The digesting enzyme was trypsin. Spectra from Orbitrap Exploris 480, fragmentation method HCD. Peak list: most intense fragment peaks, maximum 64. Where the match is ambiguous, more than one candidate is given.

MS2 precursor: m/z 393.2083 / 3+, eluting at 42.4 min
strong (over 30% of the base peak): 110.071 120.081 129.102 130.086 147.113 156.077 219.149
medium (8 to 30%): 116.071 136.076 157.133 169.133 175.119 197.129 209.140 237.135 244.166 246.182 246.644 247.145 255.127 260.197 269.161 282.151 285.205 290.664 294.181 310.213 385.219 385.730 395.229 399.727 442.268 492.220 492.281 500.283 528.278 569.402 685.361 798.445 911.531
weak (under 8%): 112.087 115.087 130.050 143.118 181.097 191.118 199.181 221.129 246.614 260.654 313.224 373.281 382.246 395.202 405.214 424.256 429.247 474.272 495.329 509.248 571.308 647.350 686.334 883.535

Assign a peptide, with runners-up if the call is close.
KLAEEDPTFK - 99%

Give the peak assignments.
120.08 immonium F
129.10 y1-H2O
130.09 y1-NH3
147.11 y1
246.64 y4^2
294.18 y2
313.22 b3
395.23 y3
424.26 b4-H2O
442.27 b4
474.27 y4-H2O
492.28 y4
571.31 b5
686.33 b6

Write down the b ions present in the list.
b3, b4, b5 and b6.

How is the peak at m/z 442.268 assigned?
That peak, m/z 442.268, is b4: the first 4 residues (KLAE), charge 1+.

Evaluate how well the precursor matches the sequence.
Error +0.4 ppm vs. calculated m/z 393.2082.

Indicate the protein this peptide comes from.
Elongation factor G (fusA, A0A857DG05), residues 428 to 437.